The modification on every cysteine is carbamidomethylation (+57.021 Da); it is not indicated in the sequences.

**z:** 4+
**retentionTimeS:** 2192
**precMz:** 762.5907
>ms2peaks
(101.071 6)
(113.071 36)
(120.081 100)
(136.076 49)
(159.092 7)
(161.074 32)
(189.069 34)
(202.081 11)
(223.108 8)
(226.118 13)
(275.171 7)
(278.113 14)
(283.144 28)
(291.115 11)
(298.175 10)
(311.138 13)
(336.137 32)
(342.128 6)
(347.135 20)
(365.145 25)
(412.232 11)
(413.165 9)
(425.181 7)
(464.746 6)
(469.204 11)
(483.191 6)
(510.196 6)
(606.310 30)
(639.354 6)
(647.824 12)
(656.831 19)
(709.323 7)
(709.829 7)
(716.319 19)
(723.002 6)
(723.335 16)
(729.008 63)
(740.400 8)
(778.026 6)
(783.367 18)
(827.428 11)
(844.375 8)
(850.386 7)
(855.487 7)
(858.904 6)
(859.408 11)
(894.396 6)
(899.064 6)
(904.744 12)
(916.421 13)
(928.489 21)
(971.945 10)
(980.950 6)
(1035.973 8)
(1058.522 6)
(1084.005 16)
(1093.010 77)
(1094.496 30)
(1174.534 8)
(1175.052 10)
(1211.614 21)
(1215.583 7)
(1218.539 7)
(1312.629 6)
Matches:
* GMFYNSYPQQDGKSDGTETSTN(deam)LHQKL (confidence 30%)
* GMFYNSYPQQDGKSDGTETSTNLHQ(deam)KL (confidence 25%)
Precursor neutral mass: 3046.334 Da
Peak annotations, assuming the first: 858.904 = y16^2, 916.421 = y17^2, 1093.010 = y20^2, 729.008 = y20^3, 1174.534 = y21^2, 783.367 = y21^3, 850.386 = y23^3, 904.744 = y24^3, 189.069 = b2, 336.137 = b3, 1312.629 = y12-NH3, 656.831 = y12-NH3^2, 971.945 = y18-NH3^2, 1035.973 = y19-NH3^2, 1084.005 = y20-H2O^2, 161.074 = a2, 202.081 = internal NS, 226.118 = internal PQ, 278.113 = internal YN, 283.144 = internal FY-CO, 311.138 = internal FY, 425.181 = internal FYN, 101.071 = Imm-Q, 120.081 = Imm-F, 136.076 = Imm-Y, 859.408 = y16^2 13C

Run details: The sample under study is from Homo sapiens. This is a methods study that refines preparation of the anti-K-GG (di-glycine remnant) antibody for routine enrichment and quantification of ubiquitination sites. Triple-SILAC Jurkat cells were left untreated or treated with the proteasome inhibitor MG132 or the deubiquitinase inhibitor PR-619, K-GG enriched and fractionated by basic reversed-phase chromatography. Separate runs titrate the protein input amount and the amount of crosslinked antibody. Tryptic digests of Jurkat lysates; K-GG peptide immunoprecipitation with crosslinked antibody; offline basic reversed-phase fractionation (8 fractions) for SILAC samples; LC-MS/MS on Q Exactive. Recorded for this sample: strain: Jurkat; extract: K-GG peptide immunoprecipitation; method: SILAC triple labelling (light/medium/heavy), basic reversed-phase fractionation; fraction: basic reversed-phase fraction 4. Ion dissociation was performed by HCD.